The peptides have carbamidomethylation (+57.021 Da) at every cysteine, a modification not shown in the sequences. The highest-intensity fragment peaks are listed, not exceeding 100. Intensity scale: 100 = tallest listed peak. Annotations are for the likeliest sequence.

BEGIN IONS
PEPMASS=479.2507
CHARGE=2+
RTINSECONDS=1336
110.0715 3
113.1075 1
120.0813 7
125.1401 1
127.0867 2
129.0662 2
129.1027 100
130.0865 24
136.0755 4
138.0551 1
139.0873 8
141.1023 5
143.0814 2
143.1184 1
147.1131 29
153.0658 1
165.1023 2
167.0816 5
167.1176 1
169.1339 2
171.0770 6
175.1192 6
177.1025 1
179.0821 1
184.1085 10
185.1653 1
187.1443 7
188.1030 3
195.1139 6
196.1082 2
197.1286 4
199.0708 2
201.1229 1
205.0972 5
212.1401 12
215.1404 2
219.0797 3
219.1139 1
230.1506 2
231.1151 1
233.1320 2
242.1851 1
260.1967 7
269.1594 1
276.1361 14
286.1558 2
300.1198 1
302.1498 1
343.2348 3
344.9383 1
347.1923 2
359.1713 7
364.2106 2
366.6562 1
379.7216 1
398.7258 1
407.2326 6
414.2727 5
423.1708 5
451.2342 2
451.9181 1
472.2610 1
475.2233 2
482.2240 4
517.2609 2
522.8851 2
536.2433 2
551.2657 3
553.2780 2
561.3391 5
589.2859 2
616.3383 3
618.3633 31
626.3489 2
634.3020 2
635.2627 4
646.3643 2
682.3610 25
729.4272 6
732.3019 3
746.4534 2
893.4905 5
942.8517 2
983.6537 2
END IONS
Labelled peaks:
147.1131  y1 +K
260.1967  y2 +I
407.2326  y3 +M[+15.9949]
682.3610  y6 +GFA
276.1361  b2 +M[+15.9949]K
551.2657  b5 +GFA
129.1027  y1-H2O
130.0865  y1-NH3
242.1851  y2-H2O
343.2348  y3-CH4SO
414.2727  y4-CH4SO
561.3391  y5-CH4SO
618.3633  y6-CH4SO
746.4534  y7-CH4SO
212.1401  b2-CH4SO
269.1594  b3-CH4SO
634.3020  b6-CH4SO
423.1708  int. GFAM[+15.9949]
120.0813  F immonium
Proposed sequence: M[+15.9949]KGFAM[+15.9949]IK
How sure: good
Mods: oxidation on M1 and oxidation on M6
Mass error: +4.7 ppm
Share of listed intensity explained: 61%
Observed mass: 956.487 Da
Residues the ladder does not order: M1-K2, G3-A5

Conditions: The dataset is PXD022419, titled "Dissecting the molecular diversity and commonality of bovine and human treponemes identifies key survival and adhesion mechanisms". Conditions of this sample: material: cell pellet. The proteins underwent trypsin digestion. The mass spectrometer used for acquisition was Q Exactive.